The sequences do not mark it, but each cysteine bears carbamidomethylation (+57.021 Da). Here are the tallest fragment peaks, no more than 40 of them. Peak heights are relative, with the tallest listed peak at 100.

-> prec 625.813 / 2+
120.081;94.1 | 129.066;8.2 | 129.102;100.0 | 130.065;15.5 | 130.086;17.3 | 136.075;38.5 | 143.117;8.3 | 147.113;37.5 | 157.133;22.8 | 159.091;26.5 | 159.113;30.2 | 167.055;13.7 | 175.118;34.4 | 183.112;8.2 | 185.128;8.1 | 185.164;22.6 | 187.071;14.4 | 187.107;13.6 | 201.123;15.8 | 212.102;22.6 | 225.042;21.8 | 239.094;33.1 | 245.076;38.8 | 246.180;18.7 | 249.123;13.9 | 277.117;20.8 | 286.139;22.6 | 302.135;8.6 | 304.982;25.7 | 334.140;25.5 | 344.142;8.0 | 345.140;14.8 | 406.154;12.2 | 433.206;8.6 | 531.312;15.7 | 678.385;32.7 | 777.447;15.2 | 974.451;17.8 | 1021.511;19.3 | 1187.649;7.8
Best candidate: [Carbamyl]-SVDEVFGEVVK (90%)
Modifications: carbamylation on the N-terminus
Intensity explained: 48%
Bond coverage: 7 of 10
Organism: Mus musculus
Neutral mass: 1249.611 Da
Order not shown by the fragments: S1-V2, G7-V9
Peak annotations:
120.081;94.1 (imm(F)) | 129.066;8.2 (unassigned) | 129.102;100.0 (y1-H2O) | 130.065;15.5 (unassigned) | 130.086;17.3 (y1-NH3) | 136.075;38.5 (unassigned) | 143.117;8.3 (unassigned) | 147.113;37.5 (y1) | 157.133;22.8 (unassigned) | 159.091;26.5 (unassigned) | 159.113;30.2 (unassigned) | 167.055;13.7 (unassigned) | 175.118;34.4 (unassigned) | 183.112;8.2 (unassigned) | 185.128;8.1 (unassigned) | 185.164;22.6 (unassigned) | 187.071;14.4 (unassigned) | 187.107;13.6 (unassigned) | 201.123;15.8 (unassigned) | 212.102;22.6 (b2-H2O) | 225.042;21.8 (unassigned) | 239.094;33.1 (unassigned) | 245.076;38.8 (unassigned) | 246.180;18.7 (y2) | 249.123;13.9 (unassigned) | 277.117;20.8 (unassigned) | 286.139;22.6 (int GEV) | 302.135;8.6 (unassigned) | 304.982;25.7 (unassigned) | 334.140;25.5 (int FGE) | 344.142;8.0 (int VDE) | 345.140;14.8 (b3) | 406.154;12.2 (unassigned) | 433.206;8.6 (int EVFG) | 531.312;15.7 (y5) | 678.385;32.7 (y6) | 777.447;15.2 (y7) | 974.451;17.8 (unassigned) | 1021.511;19.3 (y9) | 1187.649;7.8 (unassigned)

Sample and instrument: The material is from Mus musculus. Conditions of this sample: material: male germ cells; fraction: fraction 1. Protease for the digest: trypsin. Instrument and fragmentation method: Q Exactive HF, HCD.